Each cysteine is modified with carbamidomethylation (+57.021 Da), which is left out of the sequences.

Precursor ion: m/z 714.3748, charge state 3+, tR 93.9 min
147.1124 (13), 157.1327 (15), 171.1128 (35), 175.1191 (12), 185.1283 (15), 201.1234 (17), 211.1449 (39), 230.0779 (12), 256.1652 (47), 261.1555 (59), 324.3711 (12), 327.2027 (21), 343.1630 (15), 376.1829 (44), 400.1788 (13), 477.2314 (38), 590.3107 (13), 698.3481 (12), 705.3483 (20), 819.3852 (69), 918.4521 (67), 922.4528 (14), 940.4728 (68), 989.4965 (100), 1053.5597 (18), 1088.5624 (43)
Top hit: AALAQGADLEIVAVNDLTDNK (low); alternatively AALAQGADIEIVAVNDLTDNK (low)
These differ only by I and L, which have the same mass.
Neutral mass: 2140.103 Da
Annotated peaks (best match): y9 = 989.4965 | y7 = 819.3852 | b10 = 940.4728 | y8 = 918.4521 | y2 = 261.1555 | b3 = 256.1652 | y3 = 376.1829 | y10 = 1088.5624 | y4 = 477.2314 | internal VA = 171.1128 | b4 = 327.2027 | y6 = 705.3483 | b11 = 1053.5597 | internal NDL = 343.1630 | internal AL-CO = 157.1327 | internal AL = 185.1283 | y5 = 590.3107 | y1 = 147.1124 | internal ND = 230.0779 | b8 = 698.3481

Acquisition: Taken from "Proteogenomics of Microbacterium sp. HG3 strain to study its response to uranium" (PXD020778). The origin of the sample is Microbacterium sp. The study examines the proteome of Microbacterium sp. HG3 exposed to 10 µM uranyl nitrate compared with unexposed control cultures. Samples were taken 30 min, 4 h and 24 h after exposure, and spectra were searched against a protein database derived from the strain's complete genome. Experimental condition: strain: HG3. The protease used was trypsin. MS instrument: Q Exactive HF.